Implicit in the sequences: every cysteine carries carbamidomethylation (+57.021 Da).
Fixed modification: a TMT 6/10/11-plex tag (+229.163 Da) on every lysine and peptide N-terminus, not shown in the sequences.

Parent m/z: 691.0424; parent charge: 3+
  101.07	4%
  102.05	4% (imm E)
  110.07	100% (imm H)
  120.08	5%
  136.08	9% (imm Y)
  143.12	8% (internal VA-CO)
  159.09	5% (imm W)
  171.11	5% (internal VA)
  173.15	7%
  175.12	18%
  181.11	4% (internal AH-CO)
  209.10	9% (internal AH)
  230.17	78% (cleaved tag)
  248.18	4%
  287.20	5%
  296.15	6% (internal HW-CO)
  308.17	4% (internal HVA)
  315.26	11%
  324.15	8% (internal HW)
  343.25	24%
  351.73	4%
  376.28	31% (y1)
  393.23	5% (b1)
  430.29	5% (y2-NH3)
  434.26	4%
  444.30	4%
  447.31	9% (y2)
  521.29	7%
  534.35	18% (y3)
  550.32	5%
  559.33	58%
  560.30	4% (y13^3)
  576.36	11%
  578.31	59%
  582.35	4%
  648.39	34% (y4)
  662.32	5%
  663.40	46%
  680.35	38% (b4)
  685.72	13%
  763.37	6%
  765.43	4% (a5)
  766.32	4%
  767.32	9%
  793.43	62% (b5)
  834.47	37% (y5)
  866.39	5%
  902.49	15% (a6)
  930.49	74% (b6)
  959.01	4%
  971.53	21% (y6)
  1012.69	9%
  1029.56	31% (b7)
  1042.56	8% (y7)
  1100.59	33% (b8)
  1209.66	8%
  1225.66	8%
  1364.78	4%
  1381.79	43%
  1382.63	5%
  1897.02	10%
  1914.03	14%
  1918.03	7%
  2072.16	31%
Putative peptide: YSAELHVAHWNSAK
Conf.: very strong
Modified residues: only the fixed ones | Chemical formula: C89[13C]8H145N23[15N]2O25 | Monoisotopic mass: 2070.1053 Da | Intensity explained: 59% | Bond coverage: 11 of 13 | Source protein: Carbonic anhydrase 1 (CA1, P00915) | Taxon: Homo sapiens | Observed mass: 2070.105 Da

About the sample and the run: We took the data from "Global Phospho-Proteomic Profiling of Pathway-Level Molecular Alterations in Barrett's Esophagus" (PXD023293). Source organism: Homo sapiens. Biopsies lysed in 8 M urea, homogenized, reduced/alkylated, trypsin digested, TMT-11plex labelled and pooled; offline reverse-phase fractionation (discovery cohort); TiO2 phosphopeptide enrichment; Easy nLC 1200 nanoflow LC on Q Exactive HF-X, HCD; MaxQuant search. The sample: material: esophageal biopsy; multiplexed: Barrett's esophagus, paired adjacent normal and non-Barrett's control biopsies. The sample was digested using trypsin. Measured on Q Exactive HF-X. Multiply charged fragments may be listed at their singly charged m/z, since the data were charge-deconvoluted.